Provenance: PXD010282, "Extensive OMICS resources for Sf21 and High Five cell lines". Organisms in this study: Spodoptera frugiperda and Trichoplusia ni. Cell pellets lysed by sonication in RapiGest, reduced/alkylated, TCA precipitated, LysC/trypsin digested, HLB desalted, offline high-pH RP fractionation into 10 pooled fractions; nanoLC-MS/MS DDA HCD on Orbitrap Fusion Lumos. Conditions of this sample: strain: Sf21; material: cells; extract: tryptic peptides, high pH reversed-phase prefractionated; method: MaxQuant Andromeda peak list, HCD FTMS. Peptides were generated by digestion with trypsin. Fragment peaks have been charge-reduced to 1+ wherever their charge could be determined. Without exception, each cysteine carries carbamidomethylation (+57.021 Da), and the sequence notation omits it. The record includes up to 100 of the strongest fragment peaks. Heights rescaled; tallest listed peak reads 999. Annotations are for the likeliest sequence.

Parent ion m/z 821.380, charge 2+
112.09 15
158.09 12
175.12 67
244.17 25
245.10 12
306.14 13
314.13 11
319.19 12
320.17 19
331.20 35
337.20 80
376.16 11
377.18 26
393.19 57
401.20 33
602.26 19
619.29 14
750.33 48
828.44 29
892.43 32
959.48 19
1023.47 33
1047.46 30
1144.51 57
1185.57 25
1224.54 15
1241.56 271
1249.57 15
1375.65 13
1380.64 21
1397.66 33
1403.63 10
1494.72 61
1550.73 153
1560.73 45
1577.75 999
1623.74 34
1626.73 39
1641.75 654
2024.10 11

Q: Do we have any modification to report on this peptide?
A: Yes, the peptide bears oxidation on M1.

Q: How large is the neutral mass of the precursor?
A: 1640.745 Da; that is (m/z − 1.00728) times 2.

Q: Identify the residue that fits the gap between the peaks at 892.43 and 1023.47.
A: Observed 131.04, residue mass 131.04, matched to methionine (M).

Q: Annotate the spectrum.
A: precursor (1641.75), y11 (1241.56), b3-CH4SO (337.20), y1 (175.12), y13 (1494.72), y3 (393.19), y10 (1144.51), y6 (750.33), b3 (401.20), y12 (1397.66), b9 (1023.47), b8 (892.43), y9 (1047.46), b8-CH4SO (828.44), b11-CH4SO (1185.57), y12-NH3 (1380.64), y5-NH3 (602.26), b9-CH4SO (959.48), y11-NH3 (1224.54), imm(R-NH3) (112.09), b11 (1249.57), y5 (619.29), b2 (245.10), y1-NH3 (158.09), y3-NH3 (376.16), internal PES (314.13)

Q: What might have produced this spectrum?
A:
#1 M[+15.9949]PRPPPAEMPESMR (0.99)

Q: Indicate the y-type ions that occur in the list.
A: y1, y3, y5, y6, y9, y10, y11, y12 and y13.

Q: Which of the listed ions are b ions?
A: b2, b3, b8, b9 and b11.